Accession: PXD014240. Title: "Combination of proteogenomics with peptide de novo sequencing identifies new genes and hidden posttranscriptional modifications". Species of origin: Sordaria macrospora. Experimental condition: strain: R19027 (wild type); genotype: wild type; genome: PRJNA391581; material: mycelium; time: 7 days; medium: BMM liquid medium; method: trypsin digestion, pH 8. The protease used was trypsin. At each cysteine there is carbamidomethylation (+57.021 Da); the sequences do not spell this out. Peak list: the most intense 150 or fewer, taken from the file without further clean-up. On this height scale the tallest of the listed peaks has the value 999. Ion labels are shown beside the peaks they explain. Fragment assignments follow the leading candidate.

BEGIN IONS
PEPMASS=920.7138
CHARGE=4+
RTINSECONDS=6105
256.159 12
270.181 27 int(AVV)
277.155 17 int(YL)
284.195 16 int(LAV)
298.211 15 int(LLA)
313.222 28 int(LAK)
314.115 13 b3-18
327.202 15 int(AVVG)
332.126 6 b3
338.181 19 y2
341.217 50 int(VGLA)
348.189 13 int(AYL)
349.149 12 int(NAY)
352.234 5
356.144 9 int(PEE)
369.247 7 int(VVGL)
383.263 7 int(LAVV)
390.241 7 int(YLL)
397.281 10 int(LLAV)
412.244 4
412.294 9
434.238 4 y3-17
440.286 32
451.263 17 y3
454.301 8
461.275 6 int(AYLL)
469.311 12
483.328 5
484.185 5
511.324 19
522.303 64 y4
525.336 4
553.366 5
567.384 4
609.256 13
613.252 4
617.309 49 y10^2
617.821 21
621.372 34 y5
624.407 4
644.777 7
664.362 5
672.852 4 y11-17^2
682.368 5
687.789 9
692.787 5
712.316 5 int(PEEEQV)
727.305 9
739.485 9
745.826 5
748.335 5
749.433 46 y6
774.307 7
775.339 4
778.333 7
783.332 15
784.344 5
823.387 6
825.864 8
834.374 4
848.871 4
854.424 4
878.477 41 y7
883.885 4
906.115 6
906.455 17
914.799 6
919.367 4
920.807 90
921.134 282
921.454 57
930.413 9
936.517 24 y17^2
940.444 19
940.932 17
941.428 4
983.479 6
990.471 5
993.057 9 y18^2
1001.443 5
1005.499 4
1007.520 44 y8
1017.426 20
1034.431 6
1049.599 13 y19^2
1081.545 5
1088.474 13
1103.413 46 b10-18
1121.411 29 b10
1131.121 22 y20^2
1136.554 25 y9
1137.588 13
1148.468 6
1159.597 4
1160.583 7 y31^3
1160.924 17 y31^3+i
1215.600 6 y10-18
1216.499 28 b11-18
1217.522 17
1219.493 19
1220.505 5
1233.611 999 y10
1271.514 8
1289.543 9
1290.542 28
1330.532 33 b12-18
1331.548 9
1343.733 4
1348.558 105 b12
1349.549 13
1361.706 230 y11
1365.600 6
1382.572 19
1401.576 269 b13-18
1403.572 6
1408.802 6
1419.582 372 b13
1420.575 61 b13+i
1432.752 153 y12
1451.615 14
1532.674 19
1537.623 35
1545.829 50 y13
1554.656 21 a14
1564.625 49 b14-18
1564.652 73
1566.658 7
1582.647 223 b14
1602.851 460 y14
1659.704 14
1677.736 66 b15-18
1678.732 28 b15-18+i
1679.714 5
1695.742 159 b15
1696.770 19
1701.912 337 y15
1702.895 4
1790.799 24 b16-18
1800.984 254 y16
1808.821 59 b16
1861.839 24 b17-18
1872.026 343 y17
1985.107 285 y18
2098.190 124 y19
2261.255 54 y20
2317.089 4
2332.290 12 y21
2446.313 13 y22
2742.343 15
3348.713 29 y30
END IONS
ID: EAMSTFDHSDLNAYLLAVVGLAKPEEEQVALYR (confidence 99%)
Formula: C164H255N41O53S | Theoretical neutral mass: 3678.8240 Da | Precursor mass error: +0.6 ppm | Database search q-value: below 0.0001 | From protein: Protein SDS23 (SMACR_03525, A0A8S9A3Z6) | Protein's organism: Sordaria macrospora | Order taken from the database: E1-A2, S4-D10, Y32-R33